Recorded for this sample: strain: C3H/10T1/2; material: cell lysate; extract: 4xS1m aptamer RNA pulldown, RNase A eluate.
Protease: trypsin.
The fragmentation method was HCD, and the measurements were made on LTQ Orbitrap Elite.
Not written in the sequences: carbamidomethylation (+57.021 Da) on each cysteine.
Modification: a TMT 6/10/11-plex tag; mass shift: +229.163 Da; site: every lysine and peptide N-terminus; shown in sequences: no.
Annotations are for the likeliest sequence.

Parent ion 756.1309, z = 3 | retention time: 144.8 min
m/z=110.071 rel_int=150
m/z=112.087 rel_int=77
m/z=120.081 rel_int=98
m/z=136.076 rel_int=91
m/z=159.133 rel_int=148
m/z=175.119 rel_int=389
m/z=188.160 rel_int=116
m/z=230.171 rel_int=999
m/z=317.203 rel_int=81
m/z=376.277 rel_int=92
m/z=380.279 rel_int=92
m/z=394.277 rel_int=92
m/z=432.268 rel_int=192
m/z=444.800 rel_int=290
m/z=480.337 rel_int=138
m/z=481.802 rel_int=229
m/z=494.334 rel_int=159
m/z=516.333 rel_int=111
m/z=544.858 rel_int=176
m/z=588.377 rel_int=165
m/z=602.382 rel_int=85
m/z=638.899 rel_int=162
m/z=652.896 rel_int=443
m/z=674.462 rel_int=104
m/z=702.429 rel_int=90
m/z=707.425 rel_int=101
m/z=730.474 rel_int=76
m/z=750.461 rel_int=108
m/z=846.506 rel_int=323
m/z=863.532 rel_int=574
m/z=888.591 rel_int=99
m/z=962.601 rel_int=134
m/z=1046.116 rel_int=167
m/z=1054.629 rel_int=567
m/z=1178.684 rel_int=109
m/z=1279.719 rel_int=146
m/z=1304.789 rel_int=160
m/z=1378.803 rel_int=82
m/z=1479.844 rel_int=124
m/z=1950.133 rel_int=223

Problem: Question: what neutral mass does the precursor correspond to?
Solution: 2265.371 Da = 3 × (m/z − 1.00728).

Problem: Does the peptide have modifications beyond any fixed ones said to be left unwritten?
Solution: No.

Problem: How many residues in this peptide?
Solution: The peptide has 14 residues.

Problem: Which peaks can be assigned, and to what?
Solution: y1 (175.119), y5 (863.532), y5^2+ (432.268), y6 (962.601), y6^2+ (481.802), y8 (1178.684), y9 (1279.719), y10 (1378.803), y11 (1479.844), b1 (317.203), b2 (674.462), b3^2+ (394.277), b4 (888.591), b4^2+ (444.800), b5^2+ (494.334), b6^2+ (544.858), b7^2+ (588.377), b8 (1304.789), b8^2+ (652.896), b9^2+ (702.429), y3-NH3 (602.382), y5-NH3 (846.506), precursor-NH3^3+ (750.461), immonium R-NH3 (112.087), immonium F (120.081), intact tag (230.171)

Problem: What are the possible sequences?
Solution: SKITVTSEVPFSKR
Confidence: near certain
Not ruled out: none in contention

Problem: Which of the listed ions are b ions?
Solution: b1, b2, b3, b4, b5, b6, b7, b8 and b9.